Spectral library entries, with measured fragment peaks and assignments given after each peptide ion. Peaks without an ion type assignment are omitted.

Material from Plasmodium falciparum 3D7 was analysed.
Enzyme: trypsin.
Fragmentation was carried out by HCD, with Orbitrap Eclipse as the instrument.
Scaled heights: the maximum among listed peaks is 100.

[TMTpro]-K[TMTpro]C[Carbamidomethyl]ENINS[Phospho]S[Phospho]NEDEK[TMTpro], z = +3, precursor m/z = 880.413
m/z 305.2148 (I=83) <whole tag>, m/z 369.2623 (I=21) <b1²⁺>, m/z 451.3210 (I=97) <y1>, m/z 513.7999 (I=22) <b3²⁺>, m/z 562.3537 (I=26) <y2-H2O>
m/z 570.8210 (I=100) <b4²⁺>, m/z 580.3634 (I=78) <y2>, m/z 627.3635 (I=33) <b5²⁺>, m/z 684.3846 (I=48) <b6²⁺>, m/z 695.3906 (I=45) <y3>
m/z 718.8945 (I=18) <b7-H3PO4²⁺>, m/z 737.5175 (I=25) <b1>, m/z 806.4219 (I=16) <y4-H2O>, m/z 824.4325 (I=21) <y4>, m/z 938.4750 (I=23) <y5>
m/z 1007.4979 (I=18) <y6-H3PO4>, m/z 1140.6368 (I=30) <b4>, m/z 1253.7166 (I=16) <b5>
Assignment confidence: 99%

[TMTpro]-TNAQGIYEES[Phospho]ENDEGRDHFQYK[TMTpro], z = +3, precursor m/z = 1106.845
m/z 110.0713 (I=21) <imm. H>, m/z 136.0756 (I=25) <imm. Y>, m/z 186.0872 (I=18) <int(NA)>, m/z 305.2145 (I=89) <whole tag>, m/z 378.2679 (I=17) <a1>
m/z 406.2625 (I=79) <b1>, m/z 451.3204 (I=100) <y1>, m/z 520.3058 (I=73) <b2>, m/z 563.3484 (I=38) <a3>, m/z 591.3432 (I=78) <b3>
m/z 614.3842 (I=50) <y2>, m/z 691.4068 (I=26) <a4>, m/z 719.4021 (I=79) <b4>, m/z 742.3844 (I=38) <y9²⁺>, m/z 742.4431 (I=35) <y3>
m/z 742.8869 (I=62) <y9²⁺ isotope>, m/z 776.4234 (I=87) <b5>, m/z 861.5115 (I=24) <a6>, m/z 889.5089 (I=88) <b6>, m/z 1026.5715 (I=40) <y5>
m/z 1027.5725 (I=46) <y5 isotope>, m/z 1052.5704 (I=23) <b7>, m/z 1483.7639 (I=19) <y9>
Assignment confidence: 95%